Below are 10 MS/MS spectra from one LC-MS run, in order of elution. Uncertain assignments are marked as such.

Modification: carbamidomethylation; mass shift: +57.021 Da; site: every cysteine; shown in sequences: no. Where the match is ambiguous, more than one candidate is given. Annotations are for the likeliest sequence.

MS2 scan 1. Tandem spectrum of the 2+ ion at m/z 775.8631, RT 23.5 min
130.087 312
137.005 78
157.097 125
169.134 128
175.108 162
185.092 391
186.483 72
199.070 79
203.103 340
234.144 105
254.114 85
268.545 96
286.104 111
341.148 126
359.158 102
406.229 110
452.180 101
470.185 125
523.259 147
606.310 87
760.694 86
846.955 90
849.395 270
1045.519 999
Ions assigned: y2 234.144, y4 406.229, y6 606.310, y8 849.395, y10 1045.519, y10++ 523.259, b2 203.103, y1-NH3 130.087, b2-H2O 185.092, b4-H2O 359.158, a2 175.108
Shortlist:
1. TTSSEPVDQAEATSK - strong

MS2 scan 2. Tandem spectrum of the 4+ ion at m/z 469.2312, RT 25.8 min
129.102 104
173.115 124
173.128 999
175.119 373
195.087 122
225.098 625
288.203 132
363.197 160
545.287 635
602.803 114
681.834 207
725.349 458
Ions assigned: y1 175.119, y3 363.197, y9++ 545.287, y10++ 602.803, y12++ 681.834, y13++ 725.349, a2 173.128, int. SH 225.098
Shortlist:
1. SLSHSASDVNRDEISTR - strong

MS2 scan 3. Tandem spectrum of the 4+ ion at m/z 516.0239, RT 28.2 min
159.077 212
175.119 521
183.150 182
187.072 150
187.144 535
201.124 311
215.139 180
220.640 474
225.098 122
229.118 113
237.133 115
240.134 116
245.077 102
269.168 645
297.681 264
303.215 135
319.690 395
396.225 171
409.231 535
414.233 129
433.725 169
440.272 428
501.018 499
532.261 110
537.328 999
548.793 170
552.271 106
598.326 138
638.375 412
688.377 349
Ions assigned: y2 303.215, y3 440.272, y3++ 220.640, y4 537.328, y4++ 269.168, y5 638.375, y5++ 319.690, y9++ 548.793, y10++ 598.326, b2 187.072, b4 414.233, b8++ 433.725, b4-H2O 396.225, a2 159.077, int. TL-CO 187.144, int. VT 201.124, int. TL 215.139, int. SH 225.098, int. VE 229.118, int. HV 237.133, int. ED 245.077
Shortlist:
1. GEKVEVSHVTLEDTPHRK - strong

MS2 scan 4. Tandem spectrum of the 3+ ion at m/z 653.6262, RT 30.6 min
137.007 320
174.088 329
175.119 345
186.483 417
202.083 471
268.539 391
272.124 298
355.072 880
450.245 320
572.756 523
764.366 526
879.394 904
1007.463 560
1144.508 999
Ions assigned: y1 175.119, y3 450.245, y6 764.366, y7 879.394, y8 1007.463, y9 1144.508, y9++ 572.756, b2 202.083, a2 174.088, int. AEA 272.124
Shortlist:
1. NSAGDAEAVHQDGQEFQR - strong

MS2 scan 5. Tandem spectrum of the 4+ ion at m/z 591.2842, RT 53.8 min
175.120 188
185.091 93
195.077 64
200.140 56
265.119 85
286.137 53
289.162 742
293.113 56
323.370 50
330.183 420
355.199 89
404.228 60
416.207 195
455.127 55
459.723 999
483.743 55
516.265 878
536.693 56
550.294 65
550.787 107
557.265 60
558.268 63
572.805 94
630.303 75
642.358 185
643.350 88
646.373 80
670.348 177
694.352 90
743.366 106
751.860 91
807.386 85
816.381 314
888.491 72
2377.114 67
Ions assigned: y1 175.120, y3 289.162, y6++ 330.183, y8++ 416.207, y9++ 459.723, y10++ 516.265, y11++ 572.805, y13++ 694.352, y14++ 751.860, y15++ 816.381, y15-H2O++ 807.386, int. GLD 286.137
Shortlist:
1. ETGLDSKEDENILSGDRVDGGR - strong

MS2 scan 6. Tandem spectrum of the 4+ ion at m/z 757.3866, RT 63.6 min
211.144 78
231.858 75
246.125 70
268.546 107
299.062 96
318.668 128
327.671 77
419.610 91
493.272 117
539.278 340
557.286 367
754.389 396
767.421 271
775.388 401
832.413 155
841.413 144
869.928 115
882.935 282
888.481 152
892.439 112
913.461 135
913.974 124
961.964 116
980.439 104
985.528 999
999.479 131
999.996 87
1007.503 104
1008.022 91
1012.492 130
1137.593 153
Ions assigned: y6 775.388, y7 888.481, y8 985.528, y8++ 493.272, b5 557.286, b6++ 327.671, b7 767.421, b14++ 754.389, b16++ 841.413, b5-H2O 539.278, b6-H2O++ 318.668, b16-H2O++ 832.413, b17-H2O++ 882.935, b19-H2O++ 961.964, b20-H2O++ 1012.492, int. PI 211.144
Shortlist:
1. RMAPTPIPTRSPSDSSTASTPITEQIER - strong

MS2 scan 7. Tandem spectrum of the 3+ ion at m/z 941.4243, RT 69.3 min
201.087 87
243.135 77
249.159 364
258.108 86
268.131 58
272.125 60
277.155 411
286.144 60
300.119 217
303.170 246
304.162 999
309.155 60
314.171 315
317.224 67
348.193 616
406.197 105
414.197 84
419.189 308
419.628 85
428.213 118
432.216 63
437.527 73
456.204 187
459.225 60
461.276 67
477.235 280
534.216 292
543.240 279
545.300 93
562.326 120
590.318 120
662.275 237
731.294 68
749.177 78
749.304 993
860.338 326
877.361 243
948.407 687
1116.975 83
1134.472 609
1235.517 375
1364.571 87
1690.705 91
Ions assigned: y2 304.162, y3 419.189, y4 534.216, y5 662.275, y6 749.304, y7 877.361, y8 948.407, y10 1134.472, y11 1235.517, y12 1364.571, y15 1690.705, y21++ 1116.975, b3 348.193, b4 461.276, b5 590.318, y6-H2O 731.294, y7-NH3 860.338, a5 562.326, int. EA 201.087, int. LE 243.135, int. LY-CO 249.159, int. QE 258.108, int. DGV 272.125, int. LY 277.155, int. PSD 300.119, int. YLE 406.197, int. SPTQ 414.197, int. PSDGVS 543.240
Shortlist:
1. ALYLEPSDGVSPTQETGEAQSQDDER - very strong

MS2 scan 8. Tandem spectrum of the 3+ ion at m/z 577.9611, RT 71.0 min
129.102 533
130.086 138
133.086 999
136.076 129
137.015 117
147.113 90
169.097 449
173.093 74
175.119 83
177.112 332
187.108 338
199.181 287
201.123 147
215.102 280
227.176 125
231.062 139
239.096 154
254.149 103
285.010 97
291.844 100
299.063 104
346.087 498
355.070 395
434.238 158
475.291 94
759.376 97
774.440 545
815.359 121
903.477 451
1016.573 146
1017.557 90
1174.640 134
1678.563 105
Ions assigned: y1 147.113, y4 475.291, y7 774.440, y8 903.477, y9 1016.573, y11 1174.640, y14++ 759.376, b2 215.102, y1-H2O 129.102, y1-NH3 130.086, a2 187.108, int. DDD 346.087
Shortlist:
1. VDDDLGTIEGLEEAKK - strong

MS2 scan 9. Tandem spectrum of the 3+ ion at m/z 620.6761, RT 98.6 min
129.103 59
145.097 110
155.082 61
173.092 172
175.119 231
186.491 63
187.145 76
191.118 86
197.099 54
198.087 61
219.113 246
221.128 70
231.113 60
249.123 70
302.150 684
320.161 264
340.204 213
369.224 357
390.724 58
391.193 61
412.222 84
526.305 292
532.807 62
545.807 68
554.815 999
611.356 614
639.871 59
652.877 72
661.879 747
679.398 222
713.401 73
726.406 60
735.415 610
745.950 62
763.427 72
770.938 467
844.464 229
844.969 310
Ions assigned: y1 175.119, y3 369.224, y6 679.398, y6++ 340.204, y7++ 390.724, y10++ 526.305, y11++ 554.815, y12++ 611.356, y13++ 661.879, y14++ 735.415, y15++ 770.938, y16++ 844.464, b2 173.092, b3 320.161, b4 391.193, y7-NH3 763.427, y11-H2O++ 545.807, y13-H2O++ 652.877, y14-H2O++ 726.406, b2-H2O 155.082, b3-H2O 302.150, a2 145.097, int. FA-CO 191.118, int. FA 219.113, int. TF-CO 221.128, int. TF-H2O 231.113, int. TF 249.123, y16++ isotope 844.969
Shortlist:
1. ATFAFTLGSALTPGRPPR - very strong

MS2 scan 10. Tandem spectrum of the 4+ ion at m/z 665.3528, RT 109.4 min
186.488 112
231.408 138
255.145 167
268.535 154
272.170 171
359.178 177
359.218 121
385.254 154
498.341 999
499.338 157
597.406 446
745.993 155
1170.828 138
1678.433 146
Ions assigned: y2 272.170, y3 385.254, y4 498.341, y5 597.406, y2-NH3 255.145
Shortlist:
1. YSKETPFVFKLEDYQDAVIIPR - weak

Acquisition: The biological source of the sample is Rattus norvegicus. Recorded for this sample: material: primary embryonic neurons; time: 7 days in vitro; treatment: TRBP antibody immunoprecipitation. Enzyme: trypsin. The data come from Q Exactive Plus.